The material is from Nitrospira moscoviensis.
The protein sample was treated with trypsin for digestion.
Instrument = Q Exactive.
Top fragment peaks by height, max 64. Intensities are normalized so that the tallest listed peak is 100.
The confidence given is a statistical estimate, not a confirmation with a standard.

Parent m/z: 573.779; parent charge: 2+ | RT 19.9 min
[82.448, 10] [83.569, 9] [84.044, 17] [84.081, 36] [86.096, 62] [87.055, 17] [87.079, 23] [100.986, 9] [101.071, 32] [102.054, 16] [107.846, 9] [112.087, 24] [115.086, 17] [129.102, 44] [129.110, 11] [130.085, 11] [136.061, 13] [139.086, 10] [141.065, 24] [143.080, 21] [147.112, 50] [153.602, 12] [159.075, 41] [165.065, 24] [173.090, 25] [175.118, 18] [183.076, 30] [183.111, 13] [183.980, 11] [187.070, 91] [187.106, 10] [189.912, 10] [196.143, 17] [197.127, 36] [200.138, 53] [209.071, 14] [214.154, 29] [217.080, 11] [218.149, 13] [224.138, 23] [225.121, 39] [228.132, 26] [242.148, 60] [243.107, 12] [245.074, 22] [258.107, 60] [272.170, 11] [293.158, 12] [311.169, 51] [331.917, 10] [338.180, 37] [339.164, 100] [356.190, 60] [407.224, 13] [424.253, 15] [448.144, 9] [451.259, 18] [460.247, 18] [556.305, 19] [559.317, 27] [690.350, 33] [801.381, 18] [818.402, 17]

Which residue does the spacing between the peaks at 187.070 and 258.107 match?
A residue mass of 71.037, that of alanine (A), matches the observed gap of 71.037.

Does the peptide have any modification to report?
Nope.

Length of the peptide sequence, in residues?
The peptide has 11 residues.

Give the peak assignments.
147.112 = y1, 218.149 = y2, 460.247 = y4, 559.317 = y5, 690.350 = y6, 187.070 = b2, 258.107 = b3, 129.102 = y1-H2O, 130.085 = y1-NH3, 200.138 = y2-H2O, 801.381 = y7-NH3, 159.075 = a2, 84.044 = imm(E-H2O), 84.081 = imm(K-NH3), 87.055 = imm(N), 101.071 = imm(Q), 102.054 = imm(E)

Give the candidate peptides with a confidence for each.
GEAAQMVNQAK
Confidence in the match: 0.99
Alternatives: none found

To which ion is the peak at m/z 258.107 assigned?
Assignment for m/z 258.107: b3, i.e. the first 3 residues (GEA), charge 1+.